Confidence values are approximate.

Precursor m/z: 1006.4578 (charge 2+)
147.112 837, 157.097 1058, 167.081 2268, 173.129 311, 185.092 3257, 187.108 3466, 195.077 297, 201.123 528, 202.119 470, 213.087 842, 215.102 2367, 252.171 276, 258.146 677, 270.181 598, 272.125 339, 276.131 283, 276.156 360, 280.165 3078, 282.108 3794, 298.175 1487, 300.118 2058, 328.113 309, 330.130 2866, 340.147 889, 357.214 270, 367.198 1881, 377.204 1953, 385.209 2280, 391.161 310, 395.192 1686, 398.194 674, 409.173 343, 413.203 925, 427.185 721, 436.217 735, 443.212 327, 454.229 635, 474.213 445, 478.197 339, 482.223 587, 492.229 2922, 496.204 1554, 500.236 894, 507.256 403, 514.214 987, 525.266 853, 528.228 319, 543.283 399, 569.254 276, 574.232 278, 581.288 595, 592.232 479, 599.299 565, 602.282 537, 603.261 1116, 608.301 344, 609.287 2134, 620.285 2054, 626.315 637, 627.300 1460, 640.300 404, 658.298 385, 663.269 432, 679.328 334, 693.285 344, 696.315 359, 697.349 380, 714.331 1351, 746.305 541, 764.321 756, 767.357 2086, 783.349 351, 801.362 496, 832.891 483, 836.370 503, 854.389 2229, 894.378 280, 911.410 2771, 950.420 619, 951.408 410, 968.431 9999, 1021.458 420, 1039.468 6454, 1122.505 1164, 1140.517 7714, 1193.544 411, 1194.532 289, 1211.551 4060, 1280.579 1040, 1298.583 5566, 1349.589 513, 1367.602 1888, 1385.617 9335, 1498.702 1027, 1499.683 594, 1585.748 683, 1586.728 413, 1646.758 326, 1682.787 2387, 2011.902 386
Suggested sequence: DVDPSLSSATAGGSFQDTEK
Certainty: 0.99
Other contenders: none found
PTMs: none
Chemical formula: C83H130N22O36
Monoisotopic mass: 2010.9018 Da
Bonds covered: 18 of 19
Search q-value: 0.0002
Protein: Protein AHNAK2 (AHNAK2, Q8IVF2)
Residues: 5044-5063
Organism: Homo sapiens
Observed mass: 2010.901 Da
Order not shown by the fragments: D1-V2
Explained peaks: y9 = 968.431, y14 = 1385.617, y11 = 1140.517, y10 = 1039.468, y13 = 1298.583, y12 = 1211.551, internal-DPS-H2O = 282.108, a2 = 187.108, internal-PS = 185.092, internal-PSL-H2O = 280.165, y4 = 492.229, b3 = 330.130, y8 = 911.410, y17 = 1682.787, b2 = 215.102, internal-PSLS = 385.209, internal-PS-H2O = 167.081, y7 = 854.389, b6-H2O = 609.287, y6 = 767.357, internal-DPS = 300.118, y5 = 620.285, y3 = 377.204, y14-H2O = 1367.602, b5-H2O = 496.204, internal-PSL = 298.175, b6 = 627.300, b7 = 714.331, y11-H2O = 1122.505, y5-NH3 = 603.261, internal-PS-CO = 157.097, y13-H2O = 1280.579, y15 = 1498.702, b5 = 514.214, internal-DPSL = 413.203, internal-DP = 213.087, y1 = 147.112, b4 = 427.185, y2-H2O = 258.146, y9-H2O = 950.420, a6 = 599.299, y5-H2O = 602.282, internal-SL = 201.123, b8 = 801.362, y17-H2O(2+) = 832.891, y10-H2O = 1021.458, y12-H2O = 1193.544, y9-NH3 = 951.408, precursor = 2011.902, y2 = 276.156, b7-H2O = 696.315, b8-H2O = 783.349, b4-H2O = 409.173, internal-SL-CO = 173.129, internal-FQD = 391.161, y12-NH3 = 1194.532, y8-NH3 = 894.378

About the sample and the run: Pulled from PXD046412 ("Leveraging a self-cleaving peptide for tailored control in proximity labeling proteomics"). This sample is of Homo sapiens origin. The study tests a T2A self-cleaving peptide and a non-cleavable mutant as matched controls for TurboID proximity labeling, so that the protein of interest is present in both experimental and control setups. It is applied to find interactors of the glucocorticoid receptor and the SARS-CoV-2 nucleocapsid and NSP7 proteins in doxycycline-inducible human cells. Experimental condition: material: cells; extract: streptavidin pull-down of biotinylated proteins. For digestion, trypsin was used. The spectra were recorded on Q Exactive HF. Fragment peaks have been charge-reduced to 1+ wherever their charge could be determined.